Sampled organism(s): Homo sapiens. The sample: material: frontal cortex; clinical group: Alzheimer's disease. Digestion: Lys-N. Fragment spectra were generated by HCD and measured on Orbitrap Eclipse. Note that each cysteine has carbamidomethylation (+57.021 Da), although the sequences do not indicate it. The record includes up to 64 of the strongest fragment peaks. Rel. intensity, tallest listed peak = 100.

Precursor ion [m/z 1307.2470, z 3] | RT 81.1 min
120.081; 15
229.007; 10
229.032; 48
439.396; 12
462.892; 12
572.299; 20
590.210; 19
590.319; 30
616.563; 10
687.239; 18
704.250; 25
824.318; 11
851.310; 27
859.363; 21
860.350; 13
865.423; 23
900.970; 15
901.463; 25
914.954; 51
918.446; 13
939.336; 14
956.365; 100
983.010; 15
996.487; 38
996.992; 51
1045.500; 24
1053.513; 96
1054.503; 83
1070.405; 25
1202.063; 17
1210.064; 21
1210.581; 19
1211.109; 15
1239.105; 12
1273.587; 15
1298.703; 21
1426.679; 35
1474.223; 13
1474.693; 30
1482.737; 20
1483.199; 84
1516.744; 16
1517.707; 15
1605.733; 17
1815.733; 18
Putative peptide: KSATTTPSGSPRTSQQNVYNPSEGSTWNPFDDDNFS (probable, 90%)
Mods: none
Calculated mass: 3918.7205 Da
Intensity explained: 45%
Bond coverage: 9 of 35
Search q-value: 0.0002
Source protein: AP2-associated protein kinase 1 (AAK1, Q2M2I8)
Location: 669-704
Precursor neutral mass: 3918.719 Da
Order taken from the database: K1-T6, P7-S10, P11-N17, P21-E23, G24-W27, P29-S36
Annotated peaks:
imm(F) 120.081
b6-H2O 572.299
internal PFDDD 590.210
b6 590.319
internal PFDDDN 704.250
b17 2+ 865.423
b18 2+ 914.954
b10 918.446
y8-NH3 939.336
y8 956.365
b19 2+ 996.487
b19 2+ isotope 996.992
b20 2+ 1053.513
y9 1070.405
b23 2+ 1210.064
b25-NH3 2+ 1273.587